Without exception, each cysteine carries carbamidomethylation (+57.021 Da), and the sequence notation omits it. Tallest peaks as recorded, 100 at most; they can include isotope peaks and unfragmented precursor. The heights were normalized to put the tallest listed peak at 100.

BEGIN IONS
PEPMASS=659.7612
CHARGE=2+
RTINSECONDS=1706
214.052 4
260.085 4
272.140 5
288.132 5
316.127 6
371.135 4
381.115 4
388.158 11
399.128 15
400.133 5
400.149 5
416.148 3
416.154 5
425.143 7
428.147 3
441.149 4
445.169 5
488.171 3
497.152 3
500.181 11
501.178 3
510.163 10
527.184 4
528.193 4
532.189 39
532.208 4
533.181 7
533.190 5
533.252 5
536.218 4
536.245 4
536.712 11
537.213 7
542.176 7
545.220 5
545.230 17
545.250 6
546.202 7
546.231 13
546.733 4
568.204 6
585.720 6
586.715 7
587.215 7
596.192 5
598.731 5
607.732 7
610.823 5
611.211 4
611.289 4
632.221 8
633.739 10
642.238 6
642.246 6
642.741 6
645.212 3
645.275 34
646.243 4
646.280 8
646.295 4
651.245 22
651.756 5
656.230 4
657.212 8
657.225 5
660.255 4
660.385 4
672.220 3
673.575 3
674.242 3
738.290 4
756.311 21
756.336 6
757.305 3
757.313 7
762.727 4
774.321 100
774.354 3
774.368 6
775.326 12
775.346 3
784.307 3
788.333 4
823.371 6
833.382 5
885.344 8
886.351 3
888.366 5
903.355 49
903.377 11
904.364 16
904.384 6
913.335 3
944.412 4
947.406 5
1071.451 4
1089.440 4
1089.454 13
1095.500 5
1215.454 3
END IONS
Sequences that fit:
* DNWEELY[+79.9663]NR, 99%
Theoretical neutral mass: 1317.5027 Da | Precursor mass error: +3.9 ppm | Measured neutral mass: 1317.508 Da
Ions assigned: 272.14: y2-NH3, 288.13: internal WE-CO, 316.13: internal WE, 388.16: a3, 399.13: b3-NH3, 400.13: b3-NH3 13C, 416.15: b3, 445.17: internal WEE, 527.18: b4-H2O, 532.19: y3, 533.19: y3 13C, 536.22: y7-H2O 2+, 536.71: y7-NH3 2+, 537.21: y7-NH3 2+ 13C, 545.22: y7 2+, 645.28: y4, 646.24: a5, 646.28: y4 13C, 651.25: precursor-NH3 2+, 656.23: b5-H2O, 657.21: b5-NH3, 674.24: b5, 756.31: y5-H2O, 757.31: y5-NH3, 757.31: y5-H2O 13C, 774.32: y5, 775.33: y5 13C, 885.34: y6-H2O, 886.35: y6-H2O 13C, 903.36: y6, 904.36: y6 13C, 1089.44: y7

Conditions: The sample under study is from Homo sapiens. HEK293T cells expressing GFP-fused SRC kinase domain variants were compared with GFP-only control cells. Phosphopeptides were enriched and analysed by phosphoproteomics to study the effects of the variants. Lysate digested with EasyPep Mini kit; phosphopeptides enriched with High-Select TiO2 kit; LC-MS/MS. Experimental condition: strain: HEK293T; material: cell lysate; extract: TiO2 phosphopeptide enrichment. Digest: trypsin.